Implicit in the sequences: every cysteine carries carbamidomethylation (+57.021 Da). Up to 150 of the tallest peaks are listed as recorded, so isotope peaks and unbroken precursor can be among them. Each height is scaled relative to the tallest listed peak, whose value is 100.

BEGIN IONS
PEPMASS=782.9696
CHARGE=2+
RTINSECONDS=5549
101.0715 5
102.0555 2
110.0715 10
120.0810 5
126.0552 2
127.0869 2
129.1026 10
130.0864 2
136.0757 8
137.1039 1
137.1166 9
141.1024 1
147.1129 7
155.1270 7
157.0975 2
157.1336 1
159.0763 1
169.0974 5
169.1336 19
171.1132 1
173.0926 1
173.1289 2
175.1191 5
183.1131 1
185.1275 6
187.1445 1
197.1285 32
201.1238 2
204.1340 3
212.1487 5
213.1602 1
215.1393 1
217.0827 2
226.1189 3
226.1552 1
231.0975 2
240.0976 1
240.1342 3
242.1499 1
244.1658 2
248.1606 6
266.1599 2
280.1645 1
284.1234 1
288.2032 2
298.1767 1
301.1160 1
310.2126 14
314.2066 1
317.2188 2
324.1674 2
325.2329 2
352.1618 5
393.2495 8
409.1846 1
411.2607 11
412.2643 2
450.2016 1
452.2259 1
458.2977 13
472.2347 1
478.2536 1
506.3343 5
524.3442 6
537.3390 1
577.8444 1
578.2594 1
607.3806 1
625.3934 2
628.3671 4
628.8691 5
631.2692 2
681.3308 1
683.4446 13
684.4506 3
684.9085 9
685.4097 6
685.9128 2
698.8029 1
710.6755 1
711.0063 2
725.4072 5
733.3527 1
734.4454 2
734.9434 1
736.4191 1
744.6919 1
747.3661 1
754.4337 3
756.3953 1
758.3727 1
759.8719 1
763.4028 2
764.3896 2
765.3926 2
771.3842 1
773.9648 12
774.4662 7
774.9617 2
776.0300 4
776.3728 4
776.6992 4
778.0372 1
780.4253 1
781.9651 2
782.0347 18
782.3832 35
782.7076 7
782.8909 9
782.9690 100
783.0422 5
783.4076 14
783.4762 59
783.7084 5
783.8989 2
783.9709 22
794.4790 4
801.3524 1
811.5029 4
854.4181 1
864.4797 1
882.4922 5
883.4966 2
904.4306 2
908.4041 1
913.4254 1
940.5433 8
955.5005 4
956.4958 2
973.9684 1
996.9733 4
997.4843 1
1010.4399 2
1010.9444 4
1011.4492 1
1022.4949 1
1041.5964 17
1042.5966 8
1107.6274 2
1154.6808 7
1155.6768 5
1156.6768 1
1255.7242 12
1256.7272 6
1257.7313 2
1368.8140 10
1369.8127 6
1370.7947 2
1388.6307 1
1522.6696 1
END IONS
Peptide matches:
- PVLTLTEQPKPLTK, probability 99%
Modified residues: none | Calculated monoisotopic mass: 1563.9236 Da | Precursor error: +0.7 ppm | Bond coverage: 11 of 13 | Protein: GATOR2 complex protein MIOS (MIOS, Q9NXC5) | Protein positions: 259-272 | Taxon: Homo sapiens | Precursor neutral mass: 1563.925 Da | Residues the ladder does not order: P9-K10, P11-L12
Assignments: {"782.97": "p²⁺", "783.48": "p²⁺ 13C", "197.13": "b2", "783.97": "p²⁺ 13C2", "169.13": "a2", "1041.60": "y9", "310.21": "b3", "683.44": "y6", "458.30": "y4", "1255.72": "y11", "773.96": "p-H2O²⁺", "411.26": "b4", "1368.81": "y12", "129.10": "y1-H2O", "684.91": "y12²⁺", "940.54": "y8", "1042.60": "y9 13C", "393.25": "b4-H2O", "147.11": "y1", "1154.68": "y10", "774.47": "p-H2O²⁺ 13C", "1256.73": "y11 13C", "685.41": "y12²⁺ 13C", "248.16": "y2", "524.34": "b5", "1369.81": "y12 13C", "506.33": "b5-H2O", "882.49": "b8", "1155.68": "y10 13C", "101.07": "immonium Q", "628.87": "y11²⁺ 13C", "811.50": "y7", "794.48": "y7-NH3", "628.37": "y11²⁺", "754.43": "b7", "226.12": "internal-QP", "684.45": "y6 13C", "130.09": "y1-NH3", "734.45": "y13²⁺", "231.10": "internal-TE", "102.06": "immonium E", "685.91": "y12²⁺ 13C2", "774.96": "p-H2O²⁺ 13C2", "625.39": "b6", "883.50": "b8 13C", "412.26": "b4 13C", "1257.73": "y11 13C2", "736.42": "b7-H2O", "607.38": "b6-H2O", "226.16": "internal-PK", "734.94": "y13²⁺ 13C", "215.14": "internal-LT", "864.48": "b8-H2O", "577.84": "y10²⁺", "314.21": "internal-VLT", "537.34": "internal-PKPLT", "187.14": "internal-LT-CO", "1156.68": "y10 13C2", "213.16": "internal-VL"}

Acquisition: Taxon: Homo sapiens. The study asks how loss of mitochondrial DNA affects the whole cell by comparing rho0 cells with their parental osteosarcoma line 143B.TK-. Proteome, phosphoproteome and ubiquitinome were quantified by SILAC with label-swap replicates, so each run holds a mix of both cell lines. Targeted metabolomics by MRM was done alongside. Sample conditions: material: cells; strain: 143B.TK- and its rho0 derivative (mixed); method: SILAC labelling, Q Exactive; silac mix: rho0 cells versus parental 143B.TK- cells. Proteolysis: trypsin. Dissociation method: HCD.